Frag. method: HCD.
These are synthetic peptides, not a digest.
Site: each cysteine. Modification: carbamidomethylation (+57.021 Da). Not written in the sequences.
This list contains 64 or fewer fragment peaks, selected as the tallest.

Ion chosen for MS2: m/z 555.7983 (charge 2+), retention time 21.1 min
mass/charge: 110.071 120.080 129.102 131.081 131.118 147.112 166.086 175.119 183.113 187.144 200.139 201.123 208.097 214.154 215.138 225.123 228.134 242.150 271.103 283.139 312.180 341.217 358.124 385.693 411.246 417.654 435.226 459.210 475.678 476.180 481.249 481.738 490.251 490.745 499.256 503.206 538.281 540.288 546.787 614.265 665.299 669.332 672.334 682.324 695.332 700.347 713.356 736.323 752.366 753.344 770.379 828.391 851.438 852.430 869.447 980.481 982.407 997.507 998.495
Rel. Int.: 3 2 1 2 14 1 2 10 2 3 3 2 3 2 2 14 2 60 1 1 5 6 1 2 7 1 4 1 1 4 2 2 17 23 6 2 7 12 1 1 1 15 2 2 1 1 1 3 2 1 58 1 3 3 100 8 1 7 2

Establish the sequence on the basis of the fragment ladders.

Given a precursor m/z of 555.7983 and a charge of 2+, the neutral mass equals 1109.582 Da.

For the y series, read from the C-terminus and start from water plus a proton (19.018):
y1 175.119: +156.101 = R
y2 312.180: +137.061 = H
y3 411.246: +99.066 = V
y4 540.288: +129.042 = E
y5 669.332: +129.044 = E
y6 770.379: +101.047 = T
y7 869.447: +99.068 = V
y8 997.507: +128.060 = Q
Whole peptide (MH+) minus the last y ion: 113.08 = L/I

b series read N-terminus first; origin at a proton (1.007):
b2 242.150: +241.143 = a gap that fits L/I + Q (order open)
b3 341.217: +99.067 = V
b? 700.347: +359.130 = residues left unassigned
MH+ minus water minus the last b ion: 392.23 = residues left unassigned

Record: peptide IQVTEEVHR, matched; mass 1109.583 Da, calculated. These steps cannot tell L from I.

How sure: high, 99%
Matched peaks: imm H at 110.071, y1 at 175.119, int(VT-H2O) at 183.113, int(QV-CO) at 200.139, int(VT) at 201.123, a2 at 214.154, b2-NH3 at 225.123, int(QV) at 228.134, b2 at 242.150, y2 at 312.180, b3 at 341.217, y6++ at 385.693, y3 at 411.246, y7++ at 435.226, int(VTEE) at 459.210, y8-H2O++ at 490.251, y8-NH3++ at 490.745, y8++ at 499.256, y4 at 540.288, p-H2O++ at 546.787, y5 at 669.332, b6 at 700.347, y6-H2O at 752.366, y6 at 770.379, y7-H2O at 851.438, y7 at 869.447, y8-NH3 at 980.481, y8 at 997.507